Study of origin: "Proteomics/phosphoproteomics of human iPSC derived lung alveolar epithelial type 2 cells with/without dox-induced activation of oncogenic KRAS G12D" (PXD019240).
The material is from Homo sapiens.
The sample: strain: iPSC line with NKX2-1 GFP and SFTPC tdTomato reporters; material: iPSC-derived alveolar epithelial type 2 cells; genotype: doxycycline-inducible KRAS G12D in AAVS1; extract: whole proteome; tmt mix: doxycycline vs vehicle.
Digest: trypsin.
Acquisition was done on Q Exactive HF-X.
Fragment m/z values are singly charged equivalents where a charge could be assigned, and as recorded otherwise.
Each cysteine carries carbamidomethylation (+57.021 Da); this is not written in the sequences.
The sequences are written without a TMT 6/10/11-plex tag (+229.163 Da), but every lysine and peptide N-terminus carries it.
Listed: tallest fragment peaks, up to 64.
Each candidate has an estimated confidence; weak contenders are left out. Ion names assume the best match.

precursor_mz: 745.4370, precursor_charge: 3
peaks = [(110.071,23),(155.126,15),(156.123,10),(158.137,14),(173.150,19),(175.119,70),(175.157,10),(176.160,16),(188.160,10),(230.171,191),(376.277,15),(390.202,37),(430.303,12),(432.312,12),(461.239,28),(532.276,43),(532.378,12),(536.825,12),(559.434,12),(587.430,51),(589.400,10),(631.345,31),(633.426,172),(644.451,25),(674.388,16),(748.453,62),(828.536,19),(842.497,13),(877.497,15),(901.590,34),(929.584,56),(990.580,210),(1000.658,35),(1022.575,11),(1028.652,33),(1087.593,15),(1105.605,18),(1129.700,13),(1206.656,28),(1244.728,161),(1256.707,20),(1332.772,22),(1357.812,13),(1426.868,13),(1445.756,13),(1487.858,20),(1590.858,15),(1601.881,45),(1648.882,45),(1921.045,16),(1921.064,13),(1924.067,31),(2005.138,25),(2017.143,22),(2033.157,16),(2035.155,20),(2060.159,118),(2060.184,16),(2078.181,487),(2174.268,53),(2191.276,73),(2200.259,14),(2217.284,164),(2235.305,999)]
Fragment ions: 175.119 (y1+), 230.171 (whole tag), 532.378 (y2+), 559.434 (a1+), 587.430 (b1+), 633.426 (y3+), 644.451 (b2+), 748.453 (y4+), 828.536 (b4+), 877.497 (y5+), 901.590 (a5+), 929.584 (b5+), 990.580 (y6+), 1000.658 (a6+), 1028.652 (b6+), 1087.593 (y7-H2O+), 1105.605 (y7+), 1129.700 (b7+), 1206.656 (y8+), 1244.728 (b8+), 1357.812 (b9+), 1590.858 (y12+), 1601.881 (b11+), 2060.184 (b13+)
What it could be:
1. KGPSTVTDLEDTKR (confidence 99%)
PTMs: only the fixed ones
Bond coverage: 12 of 13
From protein: AP-2 complex subunit alpha-2 (AP2A2, O94973)
Measured neutral mass: 2233.289 Da
Order not shown by the fragments: P3-S4